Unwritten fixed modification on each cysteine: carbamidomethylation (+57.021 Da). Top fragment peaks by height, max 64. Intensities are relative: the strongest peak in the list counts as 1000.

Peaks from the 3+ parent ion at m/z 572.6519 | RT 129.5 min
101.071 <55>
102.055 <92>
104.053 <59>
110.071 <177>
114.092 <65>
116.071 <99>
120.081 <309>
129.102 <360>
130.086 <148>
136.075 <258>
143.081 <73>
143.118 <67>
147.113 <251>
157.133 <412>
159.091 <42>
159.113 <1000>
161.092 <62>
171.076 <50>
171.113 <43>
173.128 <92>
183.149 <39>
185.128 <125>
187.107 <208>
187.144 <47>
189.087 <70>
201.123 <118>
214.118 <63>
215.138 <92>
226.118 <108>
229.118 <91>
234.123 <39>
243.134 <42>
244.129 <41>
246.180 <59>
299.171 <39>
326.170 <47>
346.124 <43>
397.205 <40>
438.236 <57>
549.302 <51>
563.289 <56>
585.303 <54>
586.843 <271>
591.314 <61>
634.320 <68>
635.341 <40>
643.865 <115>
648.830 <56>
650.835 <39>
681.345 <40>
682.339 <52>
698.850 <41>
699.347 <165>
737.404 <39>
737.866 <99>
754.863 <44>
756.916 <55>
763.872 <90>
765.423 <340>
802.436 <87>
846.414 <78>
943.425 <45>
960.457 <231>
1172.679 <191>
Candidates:
#1 SVGSVNPAENFRVLVK | fairly high, 90%
Modified residues: none
Theoretical neutral mass: 1714.9366 Da
Matched intensity: 48%
Bonds covered: 6 of 15
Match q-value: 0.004
Source protein: X-ray repair cross-complementing protein 5 (XRCC5, P13010)
Position in protein: 588-603
Measured neutral mass: 1714.934 Da
Cleavage: one end was not made by the enzyme
Residues whose order the peaks leave open: S1-V2, S4-V5, P7-L14
What each peak is: 102.055 is immonium E | 120.081 is immonium F | 129.102 is y1-H2O | 130.086 is y1-NH3 | 147.113 is y1 | 159.113 is a2 | 187.107 is b2 | 214.118 is int VN | 226.118 is b3-H2O | 244.129 is b3 | 246.180 is y2 | 586.843 is y10²⁺ | 643.865 is y11²⁺ | 756.916 is y14-NH3²⁺ | 765.423 is y14²⁺ | 1172.679 is y10

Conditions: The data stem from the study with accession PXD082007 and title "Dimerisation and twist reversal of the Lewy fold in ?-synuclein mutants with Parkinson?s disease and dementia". Material from Homo sapiens was analysed. Sample details: material: brain; extract: sarkosyl-insoluble fraction; method: label-free LC-MS/MS, Q Exactive Plus. The sample was digested using trypsin. The technique used to fragment the peptides was HCD.